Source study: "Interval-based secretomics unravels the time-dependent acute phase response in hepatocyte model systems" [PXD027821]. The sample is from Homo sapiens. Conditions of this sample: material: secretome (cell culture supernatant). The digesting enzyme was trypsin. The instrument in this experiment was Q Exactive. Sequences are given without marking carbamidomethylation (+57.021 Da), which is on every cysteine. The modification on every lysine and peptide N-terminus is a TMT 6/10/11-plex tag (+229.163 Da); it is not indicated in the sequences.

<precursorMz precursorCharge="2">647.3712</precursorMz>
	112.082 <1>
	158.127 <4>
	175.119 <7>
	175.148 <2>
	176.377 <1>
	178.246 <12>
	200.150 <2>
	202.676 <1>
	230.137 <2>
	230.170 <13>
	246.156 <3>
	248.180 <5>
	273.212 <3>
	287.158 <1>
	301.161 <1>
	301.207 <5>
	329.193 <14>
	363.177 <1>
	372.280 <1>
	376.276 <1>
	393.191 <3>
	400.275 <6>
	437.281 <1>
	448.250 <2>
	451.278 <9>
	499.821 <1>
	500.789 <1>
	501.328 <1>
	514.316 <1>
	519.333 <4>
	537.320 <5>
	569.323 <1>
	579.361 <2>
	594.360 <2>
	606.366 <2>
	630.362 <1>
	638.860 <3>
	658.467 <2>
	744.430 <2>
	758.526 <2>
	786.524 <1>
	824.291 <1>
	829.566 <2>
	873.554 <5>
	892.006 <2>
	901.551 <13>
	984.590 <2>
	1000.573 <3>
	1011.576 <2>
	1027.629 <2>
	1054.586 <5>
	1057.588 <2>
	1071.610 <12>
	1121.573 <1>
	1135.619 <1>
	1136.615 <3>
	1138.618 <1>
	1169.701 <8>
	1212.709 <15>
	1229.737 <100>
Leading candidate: AKQDM[+15.9949]AR
Assignment confidence: high
Modifications: oxidation on M5
Monoisotopic mass: 1292.7277 Da
Intensity explained: 27%
Backbone bonds with an ion: 6 of 6
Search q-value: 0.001
Neutral mass: 1292.728 Da
Order not fixed by the main ion series: none
Peak labels: 175.119 -> y1; 246.156 -> y2; 393.191 -> y3; 301.207 -> b1; 658.467 -> b2; 786.524 -> b3; 901.551 -> b4; 451.278 -> b4^2+; 329.193 -> y3-CH4SO; 984.590 -> b5-CH4SO; 273.212 -> a1; 758.526 -> a3; 873.554 -> a4; 638.860 -> p-NH3^2+; 230.170 -> cleaved tag